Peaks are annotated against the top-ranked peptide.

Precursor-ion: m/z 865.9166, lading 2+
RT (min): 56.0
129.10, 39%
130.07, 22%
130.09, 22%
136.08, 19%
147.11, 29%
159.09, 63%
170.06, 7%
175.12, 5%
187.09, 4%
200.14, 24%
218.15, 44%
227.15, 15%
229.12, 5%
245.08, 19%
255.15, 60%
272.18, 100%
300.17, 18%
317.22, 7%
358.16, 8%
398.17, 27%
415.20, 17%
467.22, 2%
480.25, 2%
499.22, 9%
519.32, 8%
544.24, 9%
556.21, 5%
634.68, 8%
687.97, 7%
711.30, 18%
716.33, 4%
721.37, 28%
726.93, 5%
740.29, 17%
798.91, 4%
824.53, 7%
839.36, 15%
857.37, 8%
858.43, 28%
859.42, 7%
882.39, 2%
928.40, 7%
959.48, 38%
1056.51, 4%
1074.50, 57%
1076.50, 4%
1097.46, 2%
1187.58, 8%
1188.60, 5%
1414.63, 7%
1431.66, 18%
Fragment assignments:
272.18 → a2
159.09 → Imm-W
1074.50 → y10
218.15 → y2
129.10 → y1-H2O
959.48 → y9
147.11 → y1
858.43 → y8
721.37 → y7
130.09 → y1-NH3
245.08 → internal DE
300.17 → b2
1431.66 → y13
415.20 → b3
544.24 → b4
1187.58 → y11
358.16 → internal LDE
519.32 → y5
1414.63 → b12
317.22 → y3
229.12 → internal LD
716.33 → y13^2
1056.51 → y10-H2O
480.25 → y9^2
467.22 → internal LN(deam)TH
Best candidate: WLDELN(deam)THSDTTVAK (0.99)
Mods: deamidation on N6
Calculated mass: 1729.8159 Da
Precursor mass error: +1.6 ppm
Intensity explained: 65%
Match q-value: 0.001
From protein: Ras-related protein RABA5c (RABA5C, P28187)
Protein positions: 106-120
Protein's organism: Arabidopsis thaliana

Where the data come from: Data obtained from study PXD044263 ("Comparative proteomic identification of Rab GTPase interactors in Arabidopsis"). The sample was sourced from Arabidopsis thaliana. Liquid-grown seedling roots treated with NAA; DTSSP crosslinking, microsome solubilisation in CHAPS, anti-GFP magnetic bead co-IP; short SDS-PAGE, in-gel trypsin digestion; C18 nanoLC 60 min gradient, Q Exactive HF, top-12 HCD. The sample: strain: Col-0; material: roots; treatment: naphthyl acetic acid; dose: 5 µM; time: 3 days after treatment (17 days growth); medium: 0.3x Murashige and Skoog, 1% sucrose, liquid; extract: anti-GFP co-immunoprecipitation of crosslinked microsomes. The sample was digested using trypsin.